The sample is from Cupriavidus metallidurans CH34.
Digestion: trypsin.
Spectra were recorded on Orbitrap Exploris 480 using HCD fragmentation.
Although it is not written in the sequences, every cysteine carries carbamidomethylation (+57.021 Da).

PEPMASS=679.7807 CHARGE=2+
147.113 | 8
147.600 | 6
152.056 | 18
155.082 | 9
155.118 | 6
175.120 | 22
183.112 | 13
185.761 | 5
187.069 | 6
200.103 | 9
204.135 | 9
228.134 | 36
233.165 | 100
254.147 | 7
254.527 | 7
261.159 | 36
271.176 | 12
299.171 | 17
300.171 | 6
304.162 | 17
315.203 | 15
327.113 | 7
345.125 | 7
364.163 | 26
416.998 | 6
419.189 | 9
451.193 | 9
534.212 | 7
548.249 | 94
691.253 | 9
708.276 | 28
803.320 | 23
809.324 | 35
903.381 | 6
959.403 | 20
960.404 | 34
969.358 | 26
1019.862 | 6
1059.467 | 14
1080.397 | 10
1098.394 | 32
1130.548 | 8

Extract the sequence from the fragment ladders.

Precursor: m/z 679.7807; charge: 2+; neutral mass: 1357.547 Da.

From the C-terminus, the y series, with water plus one proton (19.018) as its origin:
y1 147.113: +128.095 = K
y2 204.135: +57.022 = G
y3 364.163: +160.028 = C(+57.02)
y4 451.193: +87.030 = S
y5 548.249: +97.056 = P
y6 708.276: +160.027 = C(+57.02)
y7 809.324: +101.048 = T
y8 969.358: +160.034 = C(+57.02)
y9 1098.394: +129.036 = E
The whole peptide (MH+) lies 260.16 above the last y ion, matching a mass that would fit F + L/I

Combined: <gap 260.16>ECTCPSCGK. These steps give only the mass of each gap.

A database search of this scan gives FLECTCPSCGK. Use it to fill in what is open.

FL weighs 260.152, for the gap of 260.16.
Whole peptide: calculated 1357.546 Da, measured 1357.547.

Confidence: 99%
Peak annotations: y1 147.113, y2 204.135, a2 233.165, b2 261.159, y3 364.163, y4 451.193, y5 548.249, y6-NH3 691.253, y6 708.276, y7 809.324, y8 969.358, y9-H2O 1080.397, y9 1098.394